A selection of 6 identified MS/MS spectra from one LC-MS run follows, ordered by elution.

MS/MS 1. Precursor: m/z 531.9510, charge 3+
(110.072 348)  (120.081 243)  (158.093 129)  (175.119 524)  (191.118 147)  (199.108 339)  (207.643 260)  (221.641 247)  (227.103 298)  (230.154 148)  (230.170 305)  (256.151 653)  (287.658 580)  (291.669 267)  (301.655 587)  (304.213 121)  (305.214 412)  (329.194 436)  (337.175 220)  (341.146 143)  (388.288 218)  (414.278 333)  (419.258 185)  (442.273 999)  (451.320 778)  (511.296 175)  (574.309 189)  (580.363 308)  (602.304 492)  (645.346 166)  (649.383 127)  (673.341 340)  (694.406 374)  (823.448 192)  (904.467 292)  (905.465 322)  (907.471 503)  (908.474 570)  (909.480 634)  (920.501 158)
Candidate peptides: {"[TMTpro]-HC[Carbamidomethyl]APENEK[TMTpro] via the M+1 peak": "confident"}
Elemental formula: C55[13C]14H111N15[15N]4O21S; Calculated mass: 1591.8274 Da; Backbone bonds with an ion: 7 of 7
Explained peaks:
imm H 110.072
PE-CO internal 199.108
b1++ 221.641
PE internal 227.103
b2++ 301.655
whole tag 305.214
b3++ 337.175
PEN internal 341.146
a1 414.278
b1 442.273
y1 451.320
a2 574.309
y2 580.363
b2 602.304
a3 645.346
b3 673.341
y3 694.406
y4 823.448
y5 920.501

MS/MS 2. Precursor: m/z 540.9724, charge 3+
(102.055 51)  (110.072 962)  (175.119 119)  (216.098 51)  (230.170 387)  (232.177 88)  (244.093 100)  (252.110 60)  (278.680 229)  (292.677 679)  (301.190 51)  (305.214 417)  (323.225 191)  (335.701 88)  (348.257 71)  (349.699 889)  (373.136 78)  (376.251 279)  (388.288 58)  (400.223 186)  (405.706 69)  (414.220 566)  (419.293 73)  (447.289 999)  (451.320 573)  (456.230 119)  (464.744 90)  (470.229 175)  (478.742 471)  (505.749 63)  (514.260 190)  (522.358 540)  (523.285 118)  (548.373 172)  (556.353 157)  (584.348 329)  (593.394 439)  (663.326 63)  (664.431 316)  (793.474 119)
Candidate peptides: {"[TMTpro]-AAHNEEAAAK[TMTpro] via the M+1 peak": "confident"}
Elemental formula: C57[13C]14H116N16[15N]4O22; Calculated mass: 1618.8924 Da; Backbone bonds with an ion: 9 of 9
Explained peaks:
imm E 102.055
imm H 110.072
NE-CO internal 216.098
NE internal 244.093
HN internal 252.110
b3++ 292.677
whole tag 305.214
a1 348.257
b4++ 349.699
NEE internal 373.136
b1 376.251
b5-NH3++ 405.706
b5++ 414.220
a2 419.293
b2 447.289
y1 451.320
b6-NH3++ 470.229
b6++ 478.742
b7-NH3++ 505.749
b7++ 514.260
y2 522.358
a3 556.353
b3 584.348
y3 593.394
y4 664.431
y5 793.474

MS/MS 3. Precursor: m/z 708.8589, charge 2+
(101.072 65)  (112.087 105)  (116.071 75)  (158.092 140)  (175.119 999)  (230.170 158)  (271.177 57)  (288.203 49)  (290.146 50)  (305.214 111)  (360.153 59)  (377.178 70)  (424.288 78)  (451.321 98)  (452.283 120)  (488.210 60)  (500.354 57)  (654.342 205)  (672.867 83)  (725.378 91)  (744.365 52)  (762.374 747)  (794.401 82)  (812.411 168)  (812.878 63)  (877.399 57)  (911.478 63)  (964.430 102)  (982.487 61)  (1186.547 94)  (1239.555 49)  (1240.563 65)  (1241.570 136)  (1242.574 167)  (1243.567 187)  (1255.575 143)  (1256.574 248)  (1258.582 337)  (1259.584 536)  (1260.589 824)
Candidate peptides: {"[TMTpro]-FSDASVQSDR via the M+1 peak": "confident"}
Elemental formula: C53[13C]7H95N15[15N]2O22; Calculated mass: 1414.7013 Da; Backbone bonds with an ion: 9 of 9
Explained peaks:
imm Q 101.072
imm R-NH3 112.087
y1-NH3 158.092
y1 175.119
y2 290.146
whole tag 305.214
y3-NH3 360.153
y3 377.178
a1 424.288
b1 452.283
y4-NH3 488.210
b3 654.342
b4 725.378
y7-H2O 744.365
y7 762.374
b5-H2O 794.401
b5 812.411
y8 877.399
b6 911.478
y9 964.430

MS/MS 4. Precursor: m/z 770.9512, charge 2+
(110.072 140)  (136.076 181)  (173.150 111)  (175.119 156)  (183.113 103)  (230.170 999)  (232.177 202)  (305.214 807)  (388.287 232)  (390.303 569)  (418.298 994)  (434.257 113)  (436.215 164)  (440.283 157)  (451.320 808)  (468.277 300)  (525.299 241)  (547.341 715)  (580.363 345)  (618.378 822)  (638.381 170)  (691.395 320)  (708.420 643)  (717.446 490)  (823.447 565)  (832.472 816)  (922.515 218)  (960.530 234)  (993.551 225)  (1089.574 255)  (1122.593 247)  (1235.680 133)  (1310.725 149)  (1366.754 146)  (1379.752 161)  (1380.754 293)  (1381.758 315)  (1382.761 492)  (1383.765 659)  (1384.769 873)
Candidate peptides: {"[TMTpro]-IEAVDQEK[TMTpro] via the M+1 peak": "confident"}
Elemental formula: C55[13C]14H116N12[15N]4O22; Calculated mass: 1538.8801 Da; Backbone bonds with an ion: 7 of 7
Explained peaks:
whole tag 305.214
a1 390.303
b1 418.298
y1 451.320
b2 547.341
y2 580.363
b3 618.378
y3-NH3 691.395
y3 708.420
b4 717.446
y4 823.447
b5 832.472
y5 922.515
b6 960.530
y6 993.551
b7 1089.574
y7 1122.593

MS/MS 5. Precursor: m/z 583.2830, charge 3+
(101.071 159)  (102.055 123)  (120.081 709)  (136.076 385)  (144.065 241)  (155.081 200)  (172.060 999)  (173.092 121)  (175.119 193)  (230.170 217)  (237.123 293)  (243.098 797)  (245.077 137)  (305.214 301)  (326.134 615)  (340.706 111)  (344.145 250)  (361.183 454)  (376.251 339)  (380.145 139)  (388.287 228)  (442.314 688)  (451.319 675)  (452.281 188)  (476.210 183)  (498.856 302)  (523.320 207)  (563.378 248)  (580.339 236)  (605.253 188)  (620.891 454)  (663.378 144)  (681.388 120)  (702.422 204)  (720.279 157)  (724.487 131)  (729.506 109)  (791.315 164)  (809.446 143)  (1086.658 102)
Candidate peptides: {"[TMTpro]-AFGTQFADEN[Deamidated]GER via the M+1 peak": "probable"}
Elemental formula: C69[13C]7H112N18[15N]2O27; Calculated mass: 1745.8181 Da; Backbone bonds with an ion: 11 of 12
Explained peaks:
imm Q 101.071
imm E 102.055
imm F 120.081
y1 175.119
whole tag 305.214
y3 361.183
b1 376.251
y4 476.210
b2 523.320
b3 580.339
y5 605.253
b4-H2O 663.378
b4 681.388
y6 720.279
y7 791.315
b5 809.446

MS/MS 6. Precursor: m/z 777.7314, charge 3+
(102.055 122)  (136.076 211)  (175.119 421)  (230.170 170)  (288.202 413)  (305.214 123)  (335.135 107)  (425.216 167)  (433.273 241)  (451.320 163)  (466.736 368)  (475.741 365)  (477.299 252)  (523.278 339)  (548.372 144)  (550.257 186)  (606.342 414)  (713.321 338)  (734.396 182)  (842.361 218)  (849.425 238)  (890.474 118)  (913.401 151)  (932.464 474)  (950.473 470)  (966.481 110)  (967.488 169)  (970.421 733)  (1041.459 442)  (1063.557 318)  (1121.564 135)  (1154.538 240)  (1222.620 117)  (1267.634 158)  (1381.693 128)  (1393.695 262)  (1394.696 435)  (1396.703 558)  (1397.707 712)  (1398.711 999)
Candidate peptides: {"[TMTpro]-TAEQDTIILAGAEYGSGSSR via the M+1 peak": "confident"}
Elemental formula: C92[13C]7H161N25[15N]2O37; Calculated mass: 2329.1722 Da; Backbone bonds with an ion: 14 of 19
Explained peaks:
imm E 102.055
imm Y 136.076
y1 175.119
whole tag 305.214
b2 477.299
y6 550.257
b3 606.342
y7 713.321
b4 734.396
y8 842.361
b5 849.425
y9 913.401
b6-H2O 932.464
b6 950.473
y10 970.421
y11 1041.459
b7 1063.557
y12 1154.538
y13 1267.634

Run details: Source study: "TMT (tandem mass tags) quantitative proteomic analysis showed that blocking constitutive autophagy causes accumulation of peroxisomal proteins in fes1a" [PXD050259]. The sample was obtained from Arabidopsis thaliana. The protease here was trypsin. Run on Q Exactive HF, fragmented with HCD.